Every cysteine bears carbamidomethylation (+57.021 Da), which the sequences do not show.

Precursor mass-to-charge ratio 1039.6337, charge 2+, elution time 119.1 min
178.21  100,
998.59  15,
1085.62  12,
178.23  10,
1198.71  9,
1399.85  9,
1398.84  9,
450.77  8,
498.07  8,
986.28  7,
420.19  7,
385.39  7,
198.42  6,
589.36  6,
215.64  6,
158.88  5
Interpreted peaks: 998.59 is y10; 1085.62 is y11 +S; 1198.71 is y12 +L; 1398.84 is y14 +SL; 1399.85 is y14 13C
First choice: TLAPLLASLLSPGSVLVLSAR
Estimated probability: 60%

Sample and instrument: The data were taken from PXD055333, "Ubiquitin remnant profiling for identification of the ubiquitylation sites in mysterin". Derived from Homo sapiens. Sample conditions: strain: HEK293T; material: cells; genotype: mysterin RING finger mutant (H4014N) overexpression; extract: K-ε-GG ubiquitin remnant peptide enrichment. enzyme=trypsin. Spectra were acquired by HCD fragmentation; the instrument was Orbitrap Fusion Lumos.